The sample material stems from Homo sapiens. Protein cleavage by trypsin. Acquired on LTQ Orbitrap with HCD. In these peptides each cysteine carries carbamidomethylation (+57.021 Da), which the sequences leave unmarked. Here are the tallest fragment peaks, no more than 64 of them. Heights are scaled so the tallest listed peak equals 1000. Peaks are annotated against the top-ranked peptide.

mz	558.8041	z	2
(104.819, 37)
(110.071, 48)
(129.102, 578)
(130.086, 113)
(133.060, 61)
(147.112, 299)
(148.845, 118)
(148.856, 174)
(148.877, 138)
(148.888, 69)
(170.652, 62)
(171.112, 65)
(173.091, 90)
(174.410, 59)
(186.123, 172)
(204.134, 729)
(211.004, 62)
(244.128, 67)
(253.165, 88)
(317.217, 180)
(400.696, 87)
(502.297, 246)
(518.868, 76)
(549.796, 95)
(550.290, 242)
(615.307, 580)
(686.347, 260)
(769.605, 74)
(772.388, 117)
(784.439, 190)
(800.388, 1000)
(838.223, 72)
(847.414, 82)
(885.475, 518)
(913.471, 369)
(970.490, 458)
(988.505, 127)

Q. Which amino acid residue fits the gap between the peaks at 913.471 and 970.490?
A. Taking the difference yields 57.019, in agreement with glycine (G), residue mass 57.021.

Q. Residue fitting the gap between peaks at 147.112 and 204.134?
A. Subtraction gives 57.022, which matches the residue mass of glycine (G) (57.021).

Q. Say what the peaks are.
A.
147.112	y1 +K
204.134	y2 +G
317.217	y3 +L
502.297	y5 +AN
847.414	y8 +ETD
615.307	b5
686.347	b6 +A
800.388	b7 +N
400.696	b7++
913.471	b8 +L
970.490	b9 +G
129.102	y1-H2O
130.086	y1-NH3
186.123	y2-H2O
253.165	b2-NH3
772.388	a7
885.475	a8
549.796	parent-H2O++
550.290	parent-NH3++
171.112	internal LG

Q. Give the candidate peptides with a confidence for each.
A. LRETDANLGK, 0.99

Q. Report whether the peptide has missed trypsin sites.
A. Cleavage was missed after R2, for a total of 1.

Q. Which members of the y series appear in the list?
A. y1, y2, y3, y5 and y8.